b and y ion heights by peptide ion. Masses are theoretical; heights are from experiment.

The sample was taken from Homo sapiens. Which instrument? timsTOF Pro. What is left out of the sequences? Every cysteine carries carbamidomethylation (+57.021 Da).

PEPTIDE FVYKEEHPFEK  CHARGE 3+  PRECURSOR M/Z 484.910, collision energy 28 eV
260.642 789 y4++
276.155 434 y2
329.171 250 y5++
423.224 110 y3
458.214 478 y7++
467.227 539 b7++
520.277 626 y4
522.261 583 y8++
603.793 999 y9++
657.336 320 y5
667.345 302 b5
786.378 342 y6
796.388 442 b6
915.421 552 y7
1043.516 434 y8

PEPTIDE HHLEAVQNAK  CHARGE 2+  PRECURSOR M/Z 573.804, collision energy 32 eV
332.193 602 y3
517.252 687 b4
559.320 772 y5
588.289 652 b5
687.357 716 b6
759.400 687 y7
815.416 404 b7
872.484 64 y8
1009.543 999 y9

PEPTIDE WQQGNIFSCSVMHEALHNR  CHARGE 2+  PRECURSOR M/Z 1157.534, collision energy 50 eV
426.221 999 y3
539.305 666 y4
610.342 721 y5
739.385 452 y6
1007.484 682 y8
1353.615 856 y11

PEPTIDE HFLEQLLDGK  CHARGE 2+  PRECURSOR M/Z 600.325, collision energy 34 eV
204.134 566 y2
285.135 468 b2
319.161 999 y3
398.219 423 b3
432.245 743 y4
527.261 664 b4
545.329 438 y5
655.320 458 b5
673.388 315 y6
768.404 246 b6
802.430 413 y7
881.488 285 b7
915.515 615 y8
996.515 251 b8
1053.536 689 b9
1062.583 133 y9

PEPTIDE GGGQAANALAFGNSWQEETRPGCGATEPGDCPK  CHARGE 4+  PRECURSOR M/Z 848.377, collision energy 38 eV
371.167 639 b5
404.196 503 y3
442.204 707 b6
516.227 421 y10++
556.247 673 b7
576.245 625 y5
596.242 517 y11++
627.285 387 b8
673.279 523 y13++
673.297 333 y6
740.369 686 b9
751.330 455 y14++
801.854 496 y15++
802.340 748 y7
811.406 503 b10
866.375 714 y16++
903.388 156 y8
930.896 754 y17++
958.474 415 b11
994.925 843 y18++
1023.475 639 b20++
1031.446 482 y10
1087.965 999 y19++
1129.538 503 b13
1131.481 856 y20++
1188.503 652 y21++
1216.571 428 b14
1217.013 387 y22++

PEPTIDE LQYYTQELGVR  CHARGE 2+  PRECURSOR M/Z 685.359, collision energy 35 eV
331.209 183 y3
573.336 375 y5
701.394 497 y6
802.442 999 y7
965.505 253 y8
1039.510 441 b8
1128.568 680 y9
1256.627 206 y10

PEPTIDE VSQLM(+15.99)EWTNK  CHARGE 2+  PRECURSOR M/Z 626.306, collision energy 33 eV
548.283 999 y4
677.325 535 y5
824.361 619 y6
937.445 999 y7
1152.535 630 y9

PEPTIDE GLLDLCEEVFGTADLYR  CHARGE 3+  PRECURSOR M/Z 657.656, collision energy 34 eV
338.182 395 y2
399.224 999 b4
451.266 421 y3
566.293 817 y4
637.330 614 y5
738.378 317 y6
795.400 473 y7
930.424 343 b8
942.468 531 y8
1170.579 208 y10

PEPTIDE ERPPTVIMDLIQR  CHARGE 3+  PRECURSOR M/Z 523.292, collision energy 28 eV
388.210 920 y6++
529.346 726 y4
581.304 460 b5
644.373 654 y5
680.373 999 b6
775.413 525 y6
793.457 374 b7
888.497 439 y7

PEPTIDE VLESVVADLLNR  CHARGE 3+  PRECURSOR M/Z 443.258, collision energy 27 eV
342.202 414 b3
402.246 712 y3
429.234 643 b4
515.330 558 y4
528.303 457 b5
627.371 733 b6
630.357 999 y5
701.394 234 y6
986.563 547 y9

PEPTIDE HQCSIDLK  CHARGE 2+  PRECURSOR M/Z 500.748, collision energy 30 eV
266.125 695 b2
375.224 999 y3
426.155 727 b3
513.187 583 b4
575.340 919 y5
626.271 519 b5
735.371 567 y6
741.298 727 b6
854.383 296 b7
863.429 360 y7

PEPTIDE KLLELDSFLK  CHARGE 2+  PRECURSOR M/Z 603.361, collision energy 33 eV
484.313 546 b4
494.297 560 y4
597.397 352 b5
609.324 352 y5
712.424 359 b6
722.408 647 y6
799.456 453 b7
851.451 72 y7
946.524 891 b8
964.535 999 y8
1059.609 367 b9
1077.619 259 y9

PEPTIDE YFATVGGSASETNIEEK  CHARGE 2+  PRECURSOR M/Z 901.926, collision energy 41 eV
276.155 532 y2
311.139 456 b2
382.176 555 b3
405.198 999 y3
483.224 637 b4
518.282 654 y4
582.292 374 b5
632.325 333 y5
639.314 409 b6
733.373 397 y6
783.367 427 b8
854.404 561 b9
862.415 386 y7
949.447 479 y8
1020.484 432 y9
1107.516 584 y10
1164.538 502 y11
1221.559 777 y12
1320.628 596 y13
1421.675 386 y14
1492.713 397 y15

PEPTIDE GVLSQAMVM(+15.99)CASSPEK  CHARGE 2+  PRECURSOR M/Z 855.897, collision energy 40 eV
373.208 739 y3
460.240 999 y4
556.309 689 b6
778.340 709 y7
786.418 659 b8
925.375 859 y8
1155.484 699 y10
1338.585 300 b13
1354.580 380 y12